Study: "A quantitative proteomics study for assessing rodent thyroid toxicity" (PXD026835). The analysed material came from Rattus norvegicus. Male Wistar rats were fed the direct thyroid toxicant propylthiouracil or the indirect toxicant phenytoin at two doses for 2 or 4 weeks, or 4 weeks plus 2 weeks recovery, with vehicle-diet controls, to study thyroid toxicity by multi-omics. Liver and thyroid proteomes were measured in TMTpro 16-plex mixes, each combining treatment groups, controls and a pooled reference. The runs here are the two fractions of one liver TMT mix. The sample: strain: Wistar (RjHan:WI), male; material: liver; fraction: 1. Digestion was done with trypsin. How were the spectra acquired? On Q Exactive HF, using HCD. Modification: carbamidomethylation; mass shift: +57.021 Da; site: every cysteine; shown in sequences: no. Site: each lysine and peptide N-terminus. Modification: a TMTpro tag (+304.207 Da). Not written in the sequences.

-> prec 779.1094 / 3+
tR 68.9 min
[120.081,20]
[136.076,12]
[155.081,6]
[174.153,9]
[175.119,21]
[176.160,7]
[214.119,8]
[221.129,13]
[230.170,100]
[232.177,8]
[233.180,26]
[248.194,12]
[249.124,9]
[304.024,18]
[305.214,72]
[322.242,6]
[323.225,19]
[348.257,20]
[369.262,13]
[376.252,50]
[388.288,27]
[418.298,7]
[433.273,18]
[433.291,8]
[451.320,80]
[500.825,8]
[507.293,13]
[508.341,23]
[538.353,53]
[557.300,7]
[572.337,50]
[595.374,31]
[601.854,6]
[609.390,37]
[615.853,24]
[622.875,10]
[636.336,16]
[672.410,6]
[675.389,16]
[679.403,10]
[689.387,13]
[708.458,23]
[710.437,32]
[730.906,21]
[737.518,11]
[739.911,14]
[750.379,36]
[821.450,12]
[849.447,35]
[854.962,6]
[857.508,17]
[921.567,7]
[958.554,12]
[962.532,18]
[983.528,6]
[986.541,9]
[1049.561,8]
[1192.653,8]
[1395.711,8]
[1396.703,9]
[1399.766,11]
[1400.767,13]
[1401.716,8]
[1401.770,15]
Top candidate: KQYDSFTFTASK
How sure: almost certain
Other contenders: none found
Modifications: only the fixed ones | Molecular formula: C89[13C]21H170N18[15N]6O30 | Theoretical neutral mass: 2334.3041 Da | Bonds covered: 10 of 11 | Measured neutral mass: 2334.306 Da | Order taken from the database: Y3-D4
Peak annotations: 451.320 (y1); 538.353 (y2); 609.390 (y3); 710.437 (y4); 857.508 (y5); 958.554 (y6); 1192.653 (y8); 737.518 (b1); 369.262 (b1++); 433.291 (b2++); 572.337 (b4++); 615.853 (b5++); 689.387 (b6++); 739.911 (b7++); 730.906 (b7-H2O++); 854.962 (b9-H2O++); 120.081 (immonium F); 136.076 (immonium Y); 305.214 (tag ion)